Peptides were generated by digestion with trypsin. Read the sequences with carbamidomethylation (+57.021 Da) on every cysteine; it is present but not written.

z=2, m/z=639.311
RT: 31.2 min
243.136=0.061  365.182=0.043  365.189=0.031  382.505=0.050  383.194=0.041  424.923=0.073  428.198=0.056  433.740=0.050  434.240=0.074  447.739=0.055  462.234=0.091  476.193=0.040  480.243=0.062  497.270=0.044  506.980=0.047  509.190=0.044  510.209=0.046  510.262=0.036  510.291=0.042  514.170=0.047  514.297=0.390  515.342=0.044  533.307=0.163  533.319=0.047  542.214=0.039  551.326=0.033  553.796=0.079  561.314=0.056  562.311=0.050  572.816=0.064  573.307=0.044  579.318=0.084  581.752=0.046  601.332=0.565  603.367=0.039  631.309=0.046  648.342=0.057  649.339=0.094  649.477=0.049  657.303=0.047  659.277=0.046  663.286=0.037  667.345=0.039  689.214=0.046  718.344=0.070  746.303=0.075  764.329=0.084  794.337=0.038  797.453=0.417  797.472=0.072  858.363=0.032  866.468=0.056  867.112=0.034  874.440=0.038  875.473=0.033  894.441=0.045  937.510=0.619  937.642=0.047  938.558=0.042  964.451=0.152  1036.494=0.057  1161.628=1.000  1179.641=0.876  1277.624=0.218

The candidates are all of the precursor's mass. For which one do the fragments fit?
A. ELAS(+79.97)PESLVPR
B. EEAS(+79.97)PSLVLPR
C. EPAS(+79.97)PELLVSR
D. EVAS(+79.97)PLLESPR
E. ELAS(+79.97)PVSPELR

The answer is E. Matched ions (b and y): 3 for A, 1 for B, 0 for C, 1 for D and 6 for E.

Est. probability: 99%
Assignments: 514.297 is y4, 601.332 is y5, 797.453 is y7, 964.451 is y8, 243.136 is b2, 764.329 is b7, 497.270 is y4-NH3, 866.468 is y8-H3PO4, 433.740 is y8-H3PO4^2, 937.510 is y9-H3PO4, 383.194 is b4-H3PO4, 480.243 is b5-H3PO4, 579.318 is b6-H3PO4, 659.277 is b6-H2O, 746.303 is b7-H2O, 1277.624 is precursor